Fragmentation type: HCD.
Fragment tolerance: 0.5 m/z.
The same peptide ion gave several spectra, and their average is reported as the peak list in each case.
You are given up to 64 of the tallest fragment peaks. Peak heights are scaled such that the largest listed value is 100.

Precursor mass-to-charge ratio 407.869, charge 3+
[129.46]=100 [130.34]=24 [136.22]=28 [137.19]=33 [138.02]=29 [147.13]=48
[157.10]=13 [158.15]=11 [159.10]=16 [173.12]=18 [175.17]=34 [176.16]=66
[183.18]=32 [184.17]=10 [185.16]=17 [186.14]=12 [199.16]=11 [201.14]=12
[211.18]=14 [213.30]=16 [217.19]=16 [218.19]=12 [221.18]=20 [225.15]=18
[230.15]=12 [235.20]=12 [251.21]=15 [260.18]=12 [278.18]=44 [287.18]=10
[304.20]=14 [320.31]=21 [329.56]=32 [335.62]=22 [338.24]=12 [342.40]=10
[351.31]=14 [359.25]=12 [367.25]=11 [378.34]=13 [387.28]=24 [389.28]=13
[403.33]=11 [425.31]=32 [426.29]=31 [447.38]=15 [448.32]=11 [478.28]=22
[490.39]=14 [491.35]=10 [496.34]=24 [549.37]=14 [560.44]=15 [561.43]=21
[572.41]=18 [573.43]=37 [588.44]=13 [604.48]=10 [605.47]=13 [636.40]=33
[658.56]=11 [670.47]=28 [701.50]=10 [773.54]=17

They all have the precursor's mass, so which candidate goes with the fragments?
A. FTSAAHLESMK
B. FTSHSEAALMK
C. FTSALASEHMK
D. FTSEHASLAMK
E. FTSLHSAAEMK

Answer: E
Totals of matched b and y ions: 5 for A, 3 for B, 3 for C, 4 for D and 7 for E.

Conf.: near certain
Peak annotations: 147.13: y1, 221.18: a2, 260.18: y2-H2O, 278.18: y2, 387.28: y7^2+, 478.28: y4, 549.37: y5, 636.40: y6, 773.54: y7